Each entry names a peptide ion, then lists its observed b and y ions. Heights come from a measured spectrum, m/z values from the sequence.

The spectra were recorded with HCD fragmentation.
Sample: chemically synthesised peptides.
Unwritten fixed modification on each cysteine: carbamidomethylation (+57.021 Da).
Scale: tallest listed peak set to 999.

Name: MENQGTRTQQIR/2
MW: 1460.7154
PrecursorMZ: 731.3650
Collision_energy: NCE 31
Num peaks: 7
175.119 717 y1
261.090 167 b2
375.133 128 b3
601.323 999 y10^2+
645.368 208 y5
1174.527 158 b10
1287.611 303 b11

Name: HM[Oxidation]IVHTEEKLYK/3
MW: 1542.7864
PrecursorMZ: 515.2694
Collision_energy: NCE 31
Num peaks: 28
147.113 999 y1
249.131 16 b4^2+
285.102 386 b2
310.176 658 y2
317.660 756 b5^2+
340.703 20 y5^2+
368.184 265 b6^2+
398.186 235 b3
423.260 219 y3
432.705 170 b7^2+
455.748 505 y7^2+
497.254 966 b4
524.277 410 y8^2+
551.355 170 y4
561.274 520 b9^2+
573.811 97 y9^2+
617.816 491 b10^2+
630.353 287 y10^2+
634.313 243 b5
680.398 304 y5
699.348 266 b11^2+
703.871 383 y11^2+
809.440 396 y6
864.403 42 b7
910.488 670 y7
993.446 74 b8
1047.547 119 y8
1146.615 25 y9

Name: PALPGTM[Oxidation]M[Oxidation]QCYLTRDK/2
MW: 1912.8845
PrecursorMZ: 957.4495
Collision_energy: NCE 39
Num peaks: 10
147.113 46 y1
169.097 999 b2
282.181 126 b3
418.241 65 y3
519.289 86 y4
632.373 101 y5
795.436 110 y6
955.467 178 y7
1083.525 115 y8
1230.561 49 y9

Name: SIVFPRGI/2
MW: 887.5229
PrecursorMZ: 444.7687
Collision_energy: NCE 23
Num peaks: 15
132.102 2 y1
189.123 1 y2
201.123 416 b2
221.642 7 y4^2+
295.176 12 y5^2+
300.192 126 b3
344.711 44 y6^2+
401.253 5 y7^2+
442.277 352 y4
447.260 9 b4
589.346 433 y5
688.414 999 y6
700.414 1 b6
757.436 2 b7
801.498 2 y7

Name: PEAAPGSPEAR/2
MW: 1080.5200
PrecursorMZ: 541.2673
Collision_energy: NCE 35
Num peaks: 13
175.119 67 y1
227.103 342 b2
246.156 76 y2
298.140 506 b3
357.182 81 y7^2+
369.177 218 b4
472.251 54 y4
559.283 26 y5
616.305 81 y6
713.358 999 y7
784.395 196 y8
855.432 402 y9
984.474 125 y10

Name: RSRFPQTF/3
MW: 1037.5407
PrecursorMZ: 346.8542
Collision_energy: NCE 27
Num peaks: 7
166.086 999 y1
200.624 115 b3^2+
267.134 121 y2
274.159 415 b4^2+
322.685 222 b5^2+
386.714 987 b6^2+
437.238 442 b7^2+

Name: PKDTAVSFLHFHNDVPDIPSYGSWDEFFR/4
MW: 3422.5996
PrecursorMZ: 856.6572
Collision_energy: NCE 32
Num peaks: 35
175.119 285 y1
226.155 259 b2
322.187 103 y2
341.182 168 b3
450.206 49 y6^2+
469.256 212 y3
513.267 179 b5
537.263 406 b14^3+
570.286 138 b15^3+
598.298 402 y4
603.764 52 y9^2+
612.335 255 b6
640.979 186 b17^3+
690.857 66 b12^2+
695.807 812 y11^2+
699.367 97 b7
713.325 514 y5
747.878 71 b13^2+
794.390 46 b21^3+
805.392 551 b14^2+
846.436 271 b8
854.926 899 b15^2+
899.405 389 y6
903.452 64 b16^2+
959.520 116 b9
960.966 999 b17^2+
986.437 342 y7
1017.508 553 b18^2+
1043.458 924 y8
1109.523 68 y28^3+
1109.550 68 b20^2+
1206.521 390 y9
1293.553 456 y10
1380.706 67 b12
1390.606 564 y11

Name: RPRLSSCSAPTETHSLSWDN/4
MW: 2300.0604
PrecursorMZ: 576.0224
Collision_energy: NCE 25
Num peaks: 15
133.061 349 y1
248.088 86 y2
472.740 19 b8^2+
508.259 71 b9^2+
527.591 47 b14^3+
556.602 178 b15^3+
594.297 136 b16^3+
607.309 30 b11^2+
623.307 417 b17^3+
671.830 70 b12^2+
685.334 39 b18^3+
722.354 35 b13^2+
723.676 999 b19^3+
790.884 72 b14^2+
934.458 25 b17^2+

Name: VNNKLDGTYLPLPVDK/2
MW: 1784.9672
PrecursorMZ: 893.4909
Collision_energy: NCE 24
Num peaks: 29
147.113 142 y1
214.119 82 b2
262.140 177 y2
328.162 82 b3
456.257 153 b4
458.261 999 y4
569.341 288 b5
571.345 46 y5
668.398 794 y6
684.367 319 b6
729.914 111 y13^2+
741.389 57 b7
781.482 175 y7
786.935 263 y14^2+
820.438 63 b15^2+
842.437 88 b8
843.957 174 y15^2+
944.545 168 y8
1005.500 119 b9
1045.593 57 y9
1102.614 376 y10
1118.584 353 b10
1215.637 41 b11
1217.641 452 y11
1328.721 396 b12
1330.725 472 y12
1458.820 40 y13
1524.842 60 b14
1639.869 105 b15

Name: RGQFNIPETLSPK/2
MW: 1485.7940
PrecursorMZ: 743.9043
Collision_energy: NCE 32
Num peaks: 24
147.113 152 y1
244.166 999 y2
331.198 337 y3
342.188 12 b3
358.696 16 b6^2+
407.222 12 b7^2+
444.282 30 y4
471.743 12 b8^2+
489.257 15 b4
522.267 49 b9^2+
545.329 70 y5
603.300 82 b5
622.325 12 b11^2+
674.372 11 y6
716.384 449 b6
771.425 146 y7
813.437 8 b7
884.509 8 y8
942.479 182 b8
1043.527 175 b9
1156.611 163 b10
1243.643 523 b11
1330.700 11 y12
1340.696 12 b12